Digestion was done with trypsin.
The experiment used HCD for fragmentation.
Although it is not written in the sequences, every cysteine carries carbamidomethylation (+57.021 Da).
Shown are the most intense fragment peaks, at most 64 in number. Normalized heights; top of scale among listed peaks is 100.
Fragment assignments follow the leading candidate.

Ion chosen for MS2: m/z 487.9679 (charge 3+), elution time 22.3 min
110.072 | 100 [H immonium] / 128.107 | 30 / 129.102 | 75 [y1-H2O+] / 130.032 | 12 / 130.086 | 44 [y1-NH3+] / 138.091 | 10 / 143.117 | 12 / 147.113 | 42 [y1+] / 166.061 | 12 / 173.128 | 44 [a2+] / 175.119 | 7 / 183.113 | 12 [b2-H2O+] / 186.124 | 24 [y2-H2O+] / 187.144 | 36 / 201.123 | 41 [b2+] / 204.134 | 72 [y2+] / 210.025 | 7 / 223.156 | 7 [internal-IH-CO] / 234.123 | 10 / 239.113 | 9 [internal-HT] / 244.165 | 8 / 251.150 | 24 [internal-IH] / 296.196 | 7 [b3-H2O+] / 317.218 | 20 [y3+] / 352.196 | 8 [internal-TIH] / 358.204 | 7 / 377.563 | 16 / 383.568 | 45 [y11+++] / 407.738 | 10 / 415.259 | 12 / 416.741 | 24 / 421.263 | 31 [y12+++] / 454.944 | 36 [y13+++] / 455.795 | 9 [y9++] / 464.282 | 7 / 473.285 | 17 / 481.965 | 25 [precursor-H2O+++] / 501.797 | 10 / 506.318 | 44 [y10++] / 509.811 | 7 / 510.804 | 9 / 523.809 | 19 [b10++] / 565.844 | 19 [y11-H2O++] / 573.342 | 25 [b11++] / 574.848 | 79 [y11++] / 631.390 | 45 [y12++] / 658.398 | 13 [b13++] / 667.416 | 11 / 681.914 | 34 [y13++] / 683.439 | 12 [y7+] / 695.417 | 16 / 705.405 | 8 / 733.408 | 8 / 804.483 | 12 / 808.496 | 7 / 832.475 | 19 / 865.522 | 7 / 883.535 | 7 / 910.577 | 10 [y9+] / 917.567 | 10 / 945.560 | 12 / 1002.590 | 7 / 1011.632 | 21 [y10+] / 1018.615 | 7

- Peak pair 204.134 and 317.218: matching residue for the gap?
  For a gap of 113.084, the match is leucine or isoleucine (L/I), with residue mass 113.084.

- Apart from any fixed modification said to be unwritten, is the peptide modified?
  Nope.

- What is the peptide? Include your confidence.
  VTIHTARPGIVIGK [0.99]